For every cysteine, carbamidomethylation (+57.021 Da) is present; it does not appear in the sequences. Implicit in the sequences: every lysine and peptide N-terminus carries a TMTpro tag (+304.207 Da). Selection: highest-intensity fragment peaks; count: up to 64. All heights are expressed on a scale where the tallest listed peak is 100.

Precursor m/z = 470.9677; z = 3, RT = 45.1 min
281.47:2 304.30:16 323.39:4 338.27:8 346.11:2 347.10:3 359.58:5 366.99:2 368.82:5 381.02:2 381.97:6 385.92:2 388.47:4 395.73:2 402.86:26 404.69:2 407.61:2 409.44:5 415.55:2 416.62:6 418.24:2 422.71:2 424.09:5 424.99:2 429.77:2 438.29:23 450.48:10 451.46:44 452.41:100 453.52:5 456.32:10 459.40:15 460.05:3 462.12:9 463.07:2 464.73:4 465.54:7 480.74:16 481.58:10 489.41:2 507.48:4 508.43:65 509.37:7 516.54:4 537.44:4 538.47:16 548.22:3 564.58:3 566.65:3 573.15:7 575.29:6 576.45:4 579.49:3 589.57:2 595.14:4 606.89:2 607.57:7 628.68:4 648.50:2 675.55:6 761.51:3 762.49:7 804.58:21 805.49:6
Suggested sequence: VTAVEVGK
Assignment confidence: 0.99
Mods: only the fixed ones; Calculated mass: 1409.8739 Da; Backbone bonds with an ion: 4 of 7; From protein: ATPase MORC2 (MORC2, Q9Y6X9); Location: 812-819; Taxon: Homo sapiens; Neutral mass: 1409.881 Da; Order taken from the database: V1-V4
Matched peaks: y1 (451.46); y2 (508.43); y3 (607.57); y3^2 (304.30); y4^2 (368.82); b4 (675.55); b4^2 (338.27); b5 (804.58); b5^2 (402.86); b6^2 (452.41); b7^2 (480.74); y2 iso1 (509.37); b5 iso1 (805.49)

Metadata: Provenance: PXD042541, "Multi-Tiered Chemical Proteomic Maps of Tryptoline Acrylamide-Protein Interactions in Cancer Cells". The sample is from Homo sapiens. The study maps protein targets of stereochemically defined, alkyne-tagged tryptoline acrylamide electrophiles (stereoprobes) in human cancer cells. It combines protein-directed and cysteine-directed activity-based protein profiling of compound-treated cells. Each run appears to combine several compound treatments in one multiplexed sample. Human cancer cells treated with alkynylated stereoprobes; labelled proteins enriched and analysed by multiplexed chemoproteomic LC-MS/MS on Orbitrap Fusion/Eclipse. Conditions of this sample: strain: Ramos; material: cells. Proteolysis: trypsin. The data were collected using CID fragmentation. Low-resolution MS/MS; allow 0.5 m/z on fragment masses.